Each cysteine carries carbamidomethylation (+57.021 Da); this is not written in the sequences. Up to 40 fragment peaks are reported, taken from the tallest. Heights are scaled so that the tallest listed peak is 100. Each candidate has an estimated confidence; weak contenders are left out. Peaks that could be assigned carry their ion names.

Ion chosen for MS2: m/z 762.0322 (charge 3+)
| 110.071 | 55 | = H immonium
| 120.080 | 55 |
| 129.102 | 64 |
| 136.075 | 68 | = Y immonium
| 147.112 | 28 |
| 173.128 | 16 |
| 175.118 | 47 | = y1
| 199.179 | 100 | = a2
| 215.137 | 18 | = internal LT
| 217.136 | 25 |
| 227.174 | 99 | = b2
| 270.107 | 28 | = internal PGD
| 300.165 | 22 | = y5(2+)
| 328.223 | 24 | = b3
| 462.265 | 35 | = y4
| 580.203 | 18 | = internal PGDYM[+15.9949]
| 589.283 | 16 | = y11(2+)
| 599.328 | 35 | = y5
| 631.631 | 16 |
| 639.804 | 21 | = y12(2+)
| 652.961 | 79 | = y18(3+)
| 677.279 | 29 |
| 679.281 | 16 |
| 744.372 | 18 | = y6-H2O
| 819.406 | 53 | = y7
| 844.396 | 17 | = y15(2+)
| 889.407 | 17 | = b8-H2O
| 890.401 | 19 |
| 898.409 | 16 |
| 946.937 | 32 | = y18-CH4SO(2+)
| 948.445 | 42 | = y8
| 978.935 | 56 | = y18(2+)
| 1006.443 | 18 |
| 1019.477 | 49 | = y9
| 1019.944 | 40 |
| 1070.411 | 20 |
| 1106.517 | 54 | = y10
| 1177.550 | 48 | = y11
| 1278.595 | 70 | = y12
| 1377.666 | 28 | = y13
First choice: LLTPGDYM[+15.9949]VTASAEGYHSVTR
Match confidence: 0.99
Also possible: none in contention
Precursor error: -4.1 ppm; Explained intensity: 76%; Cleavages seen: 13 of 20; Protein: Probable carboxypeptidase X1 (CPXM1, Q96SM3); Protein positions: 663-683; Measured neutral mass: 2283.075 Da

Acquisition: Organism: Homo sapiens. Experimental condition: material: integrin adhesion complexes from keratinocytes; time: 72 h culture; extract: DTBP-crosslinked integrin adhesion complex isolation, in-gel trypsin digestion. Digestion: trypsin. Analysis was carried out on Q Exactive HF.